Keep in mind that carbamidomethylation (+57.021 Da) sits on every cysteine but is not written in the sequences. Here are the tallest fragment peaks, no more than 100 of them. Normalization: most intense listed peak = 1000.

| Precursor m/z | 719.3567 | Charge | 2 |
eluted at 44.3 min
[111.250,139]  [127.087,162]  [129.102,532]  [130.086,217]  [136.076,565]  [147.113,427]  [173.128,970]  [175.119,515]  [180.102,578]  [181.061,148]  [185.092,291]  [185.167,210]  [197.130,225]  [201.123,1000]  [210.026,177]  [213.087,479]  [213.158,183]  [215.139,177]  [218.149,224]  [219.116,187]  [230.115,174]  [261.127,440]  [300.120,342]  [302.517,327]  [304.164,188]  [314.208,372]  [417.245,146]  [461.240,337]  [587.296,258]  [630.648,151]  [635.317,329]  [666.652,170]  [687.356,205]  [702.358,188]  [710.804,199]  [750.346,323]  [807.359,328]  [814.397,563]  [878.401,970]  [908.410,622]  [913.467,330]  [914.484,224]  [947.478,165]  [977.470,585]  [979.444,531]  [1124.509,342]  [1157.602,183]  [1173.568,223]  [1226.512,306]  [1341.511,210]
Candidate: TVLM[Oxidation]VADQM[Oxidation]LER (prob. 99%)
PTMs: oxidation on M4 and oxidation on M9
Formula: C59H104N16O21S2
Monoisotopic mass: 1436.7003 Da
Precursor error: -1.0 ppm
Protein: Casein kinase I (CAUS1442_LOCUS14641, A0A7R9ZSN3)
Residues: 102-113
Observed mass: 1436.699 Da
Peak assignments:
* 173.13 = a2
* 175.12 = y1
* 201.12 = b2
* 304.16 = y2
* 314.21 = b3
* 417.25 = y3
* 461.24 = b4
* 687.36 = parent-CH4SO 2+
* 807.36 = y6
* 878.40 = y7
* 977.47 = y8
* 1124.51 = y9

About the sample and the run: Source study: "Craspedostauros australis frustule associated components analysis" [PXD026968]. Species of origin: Craspedostauros australis. Sample conditions: material: frustule (cell wall) extract. Digest: trypsin. The mass spectrometer used for acquisition was Q Exactive HF.